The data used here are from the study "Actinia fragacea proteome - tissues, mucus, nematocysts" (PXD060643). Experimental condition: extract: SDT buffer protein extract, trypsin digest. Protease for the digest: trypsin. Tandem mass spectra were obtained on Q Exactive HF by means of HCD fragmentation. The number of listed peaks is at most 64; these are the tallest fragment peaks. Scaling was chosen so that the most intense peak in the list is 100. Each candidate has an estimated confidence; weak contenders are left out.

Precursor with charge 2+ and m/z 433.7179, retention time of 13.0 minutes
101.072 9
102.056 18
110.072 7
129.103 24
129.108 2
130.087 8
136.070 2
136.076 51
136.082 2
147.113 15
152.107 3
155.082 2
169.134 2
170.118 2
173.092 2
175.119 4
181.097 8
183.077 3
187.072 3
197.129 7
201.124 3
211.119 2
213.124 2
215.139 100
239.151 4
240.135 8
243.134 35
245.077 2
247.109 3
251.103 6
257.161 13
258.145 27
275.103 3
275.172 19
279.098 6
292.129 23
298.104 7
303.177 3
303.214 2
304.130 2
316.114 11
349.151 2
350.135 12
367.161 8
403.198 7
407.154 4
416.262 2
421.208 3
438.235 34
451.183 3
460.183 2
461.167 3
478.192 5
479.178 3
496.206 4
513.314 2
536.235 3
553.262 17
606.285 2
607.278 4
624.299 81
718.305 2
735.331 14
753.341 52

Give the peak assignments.
immonium Q at 101.072; immonium E at 102.056; y(1)-H2O at 129.103; y(1)-NH3 at 130.087; immonium Y at 136.076; y(1) at 147.113; int. AD at 187.072; a(2) at 215.139; b(2) at 243.134; int. DY-CO at 251.103; y(2)-H2O at 257.161; y(2)-NH3 at 258.145; y(2) at 275.172; int. DY at 279.098; int. YQ at 292.129; int. EAD-H2O at 298.104; int. EAD at 316.114; int. ADY at 350.135; int. DYQ at 407.154; y(3)-NH3 at 421.208; y(3) at 438.235; int. ADYQ at 478.192; int. EADY at 479.178; y(4)-NH3 at 536.235; y(4) at 553.262; y(5)-H2O at 606.285; y(5)-NH3 at 607.278; y(5) at 624.299; y(6)-H2O at 735.331; y(6) at 753.341

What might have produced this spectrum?
LEADYQK
Match confidence: high
Next best: none close